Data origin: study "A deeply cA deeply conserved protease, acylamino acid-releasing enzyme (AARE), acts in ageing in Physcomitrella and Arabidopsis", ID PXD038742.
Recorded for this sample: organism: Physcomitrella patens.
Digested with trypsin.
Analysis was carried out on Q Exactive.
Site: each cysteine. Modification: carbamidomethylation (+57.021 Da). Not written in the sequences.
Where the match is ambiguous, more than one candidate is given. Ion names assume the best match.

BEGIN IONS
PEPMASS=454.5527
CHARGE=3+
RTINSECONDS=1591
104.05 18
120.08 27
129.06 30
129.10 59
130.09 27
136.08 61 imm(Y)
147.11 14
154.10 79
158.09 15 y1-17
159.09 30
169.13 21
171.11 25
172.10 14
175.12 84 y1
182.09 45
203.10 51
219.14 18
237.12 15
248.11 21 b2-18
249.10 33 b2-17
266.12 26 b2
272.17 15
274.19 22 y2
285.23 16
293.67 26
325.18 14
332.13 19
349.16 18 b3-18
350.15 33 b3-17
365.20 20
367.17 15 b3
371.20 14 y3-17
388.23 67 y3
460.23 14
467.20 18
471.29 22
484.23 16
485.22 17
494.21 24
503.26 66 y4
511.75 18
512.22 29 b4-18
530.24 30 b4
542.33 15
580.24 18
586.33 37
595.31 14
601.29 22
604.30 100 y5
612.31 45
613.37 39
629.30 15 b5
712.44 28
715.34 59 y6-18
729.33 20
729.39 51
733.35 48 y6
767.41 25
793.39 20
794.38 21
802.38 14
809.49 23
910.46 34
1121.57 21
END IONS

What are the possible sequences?
#1 QHTYVETDNVR 0.99

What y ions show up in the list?
y1, y2, y3, y4, y5 and y6.

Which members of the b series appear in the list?
b2, b3, b4 and b5.

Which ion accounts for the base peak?
The ion at m/z 604.30 is y5, corresponding to the last 5 residues (TDNVR), charge 1+.